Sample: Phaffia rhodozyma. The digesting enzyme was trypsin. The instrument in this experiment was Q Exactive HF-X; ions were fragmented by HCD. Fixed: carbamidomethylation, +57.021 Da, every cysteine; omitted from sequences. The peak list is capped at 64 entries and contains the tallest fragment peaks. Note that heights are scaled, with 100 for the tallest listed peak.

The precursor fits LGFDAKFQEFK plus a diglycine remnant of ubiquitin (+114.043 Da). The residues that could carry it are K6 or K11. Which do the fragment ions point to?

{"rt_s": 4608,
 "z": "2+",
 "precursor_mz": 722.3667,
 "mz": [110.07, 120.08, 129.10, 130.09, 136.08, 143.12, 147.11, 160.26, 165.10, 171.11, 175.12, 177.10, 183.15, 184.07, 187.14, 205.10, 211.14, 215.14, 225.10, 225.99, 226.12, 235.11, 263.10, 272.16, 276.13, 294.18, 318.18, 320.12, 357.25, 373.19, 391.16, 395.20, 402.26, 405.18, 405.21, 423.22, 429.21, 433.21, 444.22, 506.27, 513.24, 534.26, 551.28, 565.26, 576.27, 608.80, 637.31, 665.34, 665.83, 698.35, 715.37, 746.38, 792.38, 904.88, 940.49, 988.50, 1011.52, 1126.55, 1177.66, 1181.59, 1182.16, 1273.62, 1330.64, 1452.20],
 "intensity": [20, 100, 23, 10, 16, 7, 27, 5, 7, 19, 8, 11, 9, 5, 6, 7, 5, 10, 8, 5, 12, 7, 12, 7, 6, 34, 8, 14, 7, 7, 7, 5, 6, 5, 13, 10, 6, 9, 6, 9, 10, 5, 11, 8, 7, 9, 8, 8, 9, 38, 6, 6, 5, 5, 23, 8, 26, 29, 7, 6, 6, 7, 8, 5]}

So it is K6: LGFDAK[+114.0429]FQEFK. The evidence from y1 at 147.11, y2 at 294.18 and y5 at 698.35 fits K6 and not K11.

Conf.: very high
Peak identities:
147.11  y1
294.18  y2
423.22  y3
551.28  y4
698.35  y5
940.49  y6
1011.52  y7
506.27  y7²⁺
1126.55  y8
1273.62  y9
637.31  y9²⁺
1330.64  y10
665.83  y10²⁺
171.11  b2
318.18  b3
433.21  b4
746.38  b6
129.10  y1-H2O
130.09  y1-NH3
405.21  y3-H2O
534.26  y4-NH3
143.12  a2
177.10  internal GF-CO
205.10  internal GF
235.11  internal FD-CO
263.10  internal FD
276.13  internal FQ
320.12  internal GFD
391.16  internal GFDA
405.18  internal FQE
429.21  internal DAK[+114.0429]
576.27  internal FDAK[+114.0429]
120.08  immonium F